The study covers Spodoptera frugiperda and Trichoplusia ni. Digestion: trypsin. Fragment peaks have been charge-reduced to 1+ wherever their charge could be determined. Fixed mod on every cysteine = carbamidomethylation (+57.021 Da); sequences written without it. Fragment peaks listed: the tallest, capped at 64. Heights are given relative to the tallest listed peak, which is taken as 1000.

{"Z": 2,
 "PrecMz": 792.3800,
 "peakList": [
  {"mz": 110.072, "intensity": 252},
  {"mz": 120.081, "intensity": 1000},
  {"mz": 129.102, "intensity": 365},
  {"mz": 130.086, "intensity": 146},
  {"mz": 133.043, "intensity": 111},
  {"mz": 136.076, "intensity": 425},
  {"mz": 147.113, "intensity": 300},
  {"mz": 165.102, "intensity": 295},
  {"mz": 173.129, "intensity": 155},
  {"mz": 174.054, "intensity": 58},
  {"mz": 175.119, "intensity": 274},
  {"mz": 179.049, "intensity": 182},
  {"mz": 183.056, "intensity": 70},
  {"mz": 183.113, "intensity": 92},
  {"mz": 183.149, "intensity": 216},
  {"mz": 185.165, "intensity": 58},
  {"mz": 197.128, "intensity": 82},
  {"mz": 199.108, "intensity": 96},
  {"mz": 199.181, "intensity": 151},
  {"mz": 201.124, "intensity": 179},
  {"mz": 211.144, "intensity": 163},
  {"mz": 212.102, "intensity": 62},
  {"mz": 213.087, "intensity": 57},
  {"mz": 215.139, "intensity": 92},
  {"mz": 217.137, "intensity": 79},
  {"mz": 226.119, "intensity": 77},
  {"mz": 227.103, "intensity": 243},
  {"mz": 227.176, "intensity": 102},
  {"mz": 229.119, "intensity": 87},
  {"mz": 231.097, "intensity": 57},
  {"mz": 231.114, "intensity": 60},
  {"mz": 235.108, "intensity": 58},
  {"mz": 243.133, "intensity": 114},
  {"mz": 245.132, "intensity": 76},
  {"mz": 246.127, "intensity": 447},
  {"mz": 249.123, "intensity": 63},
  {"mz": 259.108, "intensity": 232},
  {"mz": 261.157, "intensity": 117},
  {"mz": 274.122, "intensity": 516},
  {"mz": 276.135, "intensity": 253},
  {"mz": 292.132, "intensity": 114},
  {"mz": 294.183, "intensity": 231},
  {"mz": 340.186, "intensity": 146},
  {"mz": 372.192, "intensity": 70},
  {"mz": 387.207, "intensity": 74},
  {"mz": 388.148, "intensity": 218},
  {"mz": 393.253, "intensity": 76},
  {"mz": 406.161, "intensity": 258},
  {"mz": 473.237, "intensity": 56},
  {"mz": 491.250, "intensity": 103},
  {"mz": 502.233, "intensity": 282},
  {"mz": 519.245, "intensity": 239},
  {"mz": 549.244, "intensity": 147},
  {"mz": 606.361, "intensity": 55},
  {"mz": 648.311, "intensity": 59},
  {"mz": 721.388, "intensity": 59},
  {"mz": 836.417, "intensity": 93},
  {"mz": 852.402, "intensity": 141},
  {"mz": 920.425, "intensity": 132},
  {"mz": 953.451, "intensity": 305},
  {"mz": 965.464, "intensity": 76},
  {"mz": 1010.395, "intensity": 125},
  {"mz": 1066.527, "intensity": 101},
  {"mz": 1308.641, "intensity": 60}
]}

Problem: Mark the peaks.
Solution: 147.113 y1+ +K; 294.183 y2+ +F; 393.253 y3+ +V; 606.361 y5+ +NV; 721.388 y6+ +D; 836.417 y7+ +N[Deamidated]; 965.464 y8+ +E; 1308.641 y11+ +TEI; 276.135 b2+ +FQ; 129.102 y1-H2O+; 130.086 y1-NH3+; 259.108 b2-NH3+; 120.081 F immonium

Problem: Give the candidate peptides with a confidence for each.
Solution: {"FQTEIEN[Deamidated]DNVVFK": 0.98}

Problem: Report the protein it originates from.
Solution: SFRICE_010759 (SFRICE_010759, A0A2H1WST8, Spodoptera frugiperda), residues 332 to 344; the same sequence is also encoded elsewhere (other genes: 1).